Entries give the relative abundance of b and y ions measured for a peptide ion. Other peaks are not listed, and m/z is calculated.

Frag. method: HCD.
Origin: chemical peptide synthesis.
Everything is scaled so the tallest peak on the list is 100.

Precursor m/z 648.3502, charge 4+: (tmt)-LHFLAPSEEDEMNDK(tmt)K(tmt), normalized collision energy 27
m/z: 240.660 Int.: 6 [b2++]; m/z: 314.194 Int.: 55 [b3++]; m/z: 343.254 Int.: 3 [b1]; m/z: 367.270 Int.: 12 [y2++]; m/z: 370.736 Int.: 57 [b4++]; m/z: 376.276 Int.: 3 [y1]; m/z: 406.255 Int.: 71 [b5++]; m/z: 424.784 Int.: 3 [y3++]; m/z: 454.781 Int.: 2 [b6++]; m/z: 480.313 Int.: 34 [b2]
m/z: 481.805 Int.: 9 [y4++]; m/z: 498.297 Int.: 3 [b7++]; m/z: 547.326 Int.: 11 [y5++]; m/z: 562.819 Int.: 4 [b8++]; m/z: 593.966 Int.: 100 [y11+++]; m/z: 611.847 Int.: 15 [y6++]; m/z: 617.645 Int.: 18 [y12+++]; m/z: 627.382 Int.: 27 [b3]; m/z: 669.360 Int.: 23 [y7++]; m/z: 684.854 Int.: 3 [b10++]
m/z: 733.534 Int.: 4 [y2]; m/z: 733.882 Int.: 20 [y8++]; m/z: 740.466 Int.: 26 [b4]; m/z: 749.375 Int.: 2 [b11++]; m/z: 798.403 Int.: 16 [y9++]; m/z: 811.503 Int.: 60 [b5]; m/z: 841.919 Int.: 31 [y10++]; m/z: 890.445 Int.: 90 [y11++]; m/z: 925.964 Int.: 19 [y12++]; m/z: 982.506 Int.: 2 [y13++]

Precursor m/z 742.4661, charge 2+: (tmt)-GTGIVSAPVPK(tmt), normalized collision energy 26
m/z: 287.192 Int.: 3 [b1]; m/z: 376.276 Int.: 2 [y1]; m/z: 388.239 Int.: 5 [b2]; m/z: 445.261 Int.: 4 [b3]; m/z: 473.328 Int.: 100 [y2]; m/z: 558.345 Int.: 22 [b4]; m/z: 572.397 Int.: 1 [y3]; m/z: 657.413 Int.: 27 [b5]; m/z: 669.450 Int.: 47 [y4]; m/z: 740.487 Int.: 11 [y5]
m/z: 744.445 Int.: 18 [b6]; m/z: 815.482 Int.: 46 [b7]; m/z: 827.519 Int.: 24 [y6]; m/z: 912.535 Int.: 3 [b8]; m/z: 926.587 Int.: 16 [y7]; m/z: 1011.604 Int.: 58 [b9]; m/z: 1039.671 Int.: 2 [y8]; m/z: 1096.693 Int.: 4 [y9]; m/z: 1197.740 Int.: 2 [y10]

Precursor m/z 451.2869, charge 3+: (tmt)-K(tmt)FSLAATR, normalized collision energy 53
m/z: 175.119 Int.: 100 [y1]; m/z: 276.167 Int.: 10 [y2]; m/z: 294.218 Int.: 21 [b1++]; m/z: 347.204 Int.: 12 [y3]; m/z: 367.752 Int.: 27 [b2++]; m/z: 411.268 Int.: 71 [b3++]; m/z: 418.241 Int.: 14 [y4]; m/z: 467.810 Int.: 10 [b4++]; m/z: 503.328 Int.: 2 [b5++]; m/z: 531.325 Int.: 5 [y5]
m/z: 587.428 Int.: 3 [b1]; m/z: 618.357 Int.: 6 [y6]; m/z: 765.425 Int.: 5 [y7]; m/z: 821.529 Int.: 3 [b3]

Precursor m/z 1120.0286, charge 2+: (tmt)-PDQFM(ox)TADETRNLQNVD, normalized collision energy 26
m/z: 442.250 Int.: 10 [b2]; m/z: 570.308 Int.: 2 [b3]; m/z: 717.377 Int.: 1 [b4]; m/z: 946.954 Int.: 2 [b14++]; m/z: 959.490 Int.: 3 [y8]; m/z: 1003.976 Int.: 3 [b15++]; m/z: 1053.510 Int.: 8 [b16++]; m/z: 1088.533 Int.: 100 [y9]; m/z: 1151.524 Int.: 3 [b8]; m/z: 1274.597 Int.: 1 [y11]
m/z: 1280.567 Int.: 1 [b9]; m/z: 1375.645 Int.: 1 [y12]

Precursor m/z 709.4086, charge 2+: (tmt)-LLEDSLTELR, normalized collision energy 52
m/z: 175.119 Int.: 100 [y1]; m/z: 288.203 Int.: 63 [y2]; m/z: 343.254 Int.: 53 [b1]; m/z: 417.246 Int.: 3 [y3]; m/z: 456.338 Int.: 19 [b2]; m/z: 518.293 Int.: 2 [y4]; m/z: 585.381 Int.: 11 [b3]; m/z: 631.377 Int.: 1 [y5]; m/z: 718.409 Int.: 10 [y6]; m/z: 787.440 Int.: 15 [b5]
m/z: 833.436 Int.: 1 [y7]; m/z: 900.524 Int.: 2 [b6]

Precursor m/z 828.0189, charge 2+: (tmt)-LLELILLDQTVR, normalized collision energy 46
m/z: 175.119 Int.: 63 [y1]; m/z: 274.187 Int.: 13 [y2]; m/z: 343.254 Int.: 76 [b1]; m/z: 375.235 Int.: 8 [y3]; m/z: 456.338 Int.: 36 [b2]; m/z: 503.294 Int.: 78 [y4]; m/z: 585.381 Int.: 100 [b3]; m/z: 618.321 Int.: 6 [y5]; m/z: 698.465 Int.: 85 [b4]; m/z: 731.405 Int.: 5 [y6]
m/z: 811.549 Int.: 44 [b5]; m/z: 844.489 Int.: 8 [y7]; m/z: 924.633 Int.: 14 [b6]; m/z: 957.573 Int.: 6 [y8]; m/z: 1070.657 Int.: 9 [y9]; m/z: 1152.744 Int.: 3 [b8]; m/z: 1199.699 Int.: 5 [y10]; m/z: 1312.783 Int.: 7 [y11]

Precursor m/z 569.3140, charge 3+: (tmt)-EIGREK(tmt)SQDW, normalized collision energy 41
m/z: 205.097 Int.: 28 [y1]; m/z: 320.124 Int.: 14 [y2]; m/z: 343.213 Int.: 17 [b4++]; m/z: 359.213 Int.: 94 [b1]; m/z: 407.735 Int.: 7 [b5++]; m/z: 472.297 Int.: 52 [b2]; m/z: 529.318 Int.: 40 [b3]; m/z: 586.364 Int.: 10 [b6++]; m/z: 629.880 Int.: 20 [b7++]; m/z: 674.365 Int.: 100 [y9++]
m/z: 814.462 Int.: 33 [b5]; m/z: 892.473 Int.: 10 [y5]; m/z: 1021.515 Int.: 14 [y6]

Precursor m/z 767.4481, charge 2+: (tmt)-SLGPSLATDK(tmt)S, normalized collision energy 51
m/z: 317.202 Int.: 100 [b1]; m/z: 430.286 Int.: 28 [b2]; m/z: 463.308 Int.: 20 [y2]; m/z: 487.308 Int.: 28 [b3]; m/z: 578.335 Int.: 3 [y3]; m/z: 584.361 Int.: 3 [b4]; m/z: 671.393 Int.: 14 [b5]; m/z: 679.382 Int.: 3 [y4]; m/z: 750.419 Int.: 3 [y5]; m/z: 784.477 Int.: 3 [b6]
m/z: 855.514 Int.: 1 [b7]